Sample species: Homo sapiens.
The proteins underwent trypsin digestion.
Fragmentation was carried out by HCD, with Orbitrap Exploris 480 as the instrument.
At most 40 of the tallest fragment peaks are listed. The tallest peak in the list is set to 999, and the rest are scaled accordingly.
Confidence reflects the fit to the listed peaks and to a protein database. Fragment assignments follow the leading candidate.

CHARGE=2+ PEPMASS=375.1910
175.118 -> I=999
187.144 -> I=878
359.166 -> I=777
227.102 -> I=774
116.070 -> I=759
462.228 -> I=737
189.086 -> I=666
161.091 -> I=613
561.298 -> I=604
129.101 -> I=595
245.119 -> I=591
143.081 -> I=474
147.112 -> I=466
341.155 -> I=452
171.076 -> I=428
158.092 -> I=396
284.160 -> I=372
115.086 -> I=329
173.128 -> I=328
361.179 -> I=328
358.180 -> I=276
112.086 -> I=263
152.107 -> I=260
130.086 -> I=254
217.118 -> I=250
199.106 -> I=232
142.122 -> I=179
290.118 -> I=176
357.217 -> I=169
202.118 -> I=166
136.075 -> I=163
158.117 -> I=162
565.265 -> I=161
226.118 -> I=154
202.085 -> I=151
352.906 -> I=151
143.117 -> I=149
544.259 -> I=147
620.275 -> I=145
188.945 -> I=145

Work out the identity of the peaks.
- 112.086: imm. R-NH3
- 158.092: y1-NH3
- 161.091: a2
- 171.076: b2-H2O
- 175.118: y1
- 189.086: b2
- 361.179: y3
- 462.228: y4
- 544.259: y5-NH3
- 561.298: y5

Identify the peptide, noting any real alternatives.
STVTGER
Match confidence: fairly confident
Other contenders: none found

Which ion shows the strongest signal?
Ion y1 is the peak at m/z 175.118: the last residue (R), charge 1+.

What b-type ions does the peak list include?
b2.